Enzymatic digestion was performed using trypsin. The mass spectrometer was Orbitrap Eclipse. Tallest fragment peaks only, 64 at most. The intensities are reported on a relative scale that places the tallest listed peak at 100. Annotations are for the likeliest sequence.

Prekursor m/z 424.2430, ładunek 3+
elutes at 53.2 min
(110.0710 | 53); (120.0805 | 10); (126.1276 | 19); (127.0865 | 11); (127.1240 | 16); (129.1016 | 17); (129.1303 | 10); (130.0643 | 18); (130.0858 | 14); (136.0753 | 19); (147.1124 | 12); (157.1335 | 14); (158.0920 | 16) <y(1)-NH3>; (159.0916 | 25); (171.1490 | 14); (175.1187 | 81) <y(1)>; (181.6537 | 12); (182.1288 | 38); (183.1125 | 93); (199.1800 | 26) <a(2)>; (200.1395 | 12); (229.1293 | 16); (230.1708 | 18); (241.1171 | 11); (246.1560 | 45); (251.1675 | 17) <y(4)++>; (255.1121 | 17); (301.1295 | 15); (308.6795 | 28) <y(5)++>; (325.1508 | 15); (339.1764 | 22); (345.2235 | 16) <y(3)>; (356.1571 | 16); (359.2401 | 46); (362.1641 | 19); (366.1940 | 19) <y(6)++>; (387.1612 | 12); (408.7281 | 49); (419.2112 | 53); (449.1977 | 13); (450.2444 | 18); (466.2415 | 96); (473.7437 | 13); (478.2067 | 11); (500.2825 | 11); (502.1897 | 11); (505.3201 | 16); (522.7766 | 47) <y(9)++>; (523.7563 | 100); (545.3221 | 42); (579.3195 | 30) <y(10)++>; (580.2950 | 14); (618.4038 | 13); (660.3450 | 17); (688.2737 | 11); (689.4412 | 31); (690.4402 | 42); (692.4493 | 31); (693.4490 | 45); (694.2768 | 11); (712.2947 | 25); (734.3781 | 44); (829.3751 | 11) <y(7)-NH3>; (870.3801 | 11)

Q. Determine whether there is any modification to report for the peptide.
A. No, nothing to report.

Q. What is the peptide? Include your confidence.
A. ILVVDDDRAVR - 99%

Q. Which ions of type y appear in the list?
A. y1, y3, y4, y5, y6, y9 and y10.

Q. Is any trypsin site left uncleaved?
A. Count: 1. Location: after R8.

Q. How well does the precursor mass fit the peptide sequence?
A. The theoretical m/z is 424.2420, which gives an error of +2.4 ppm.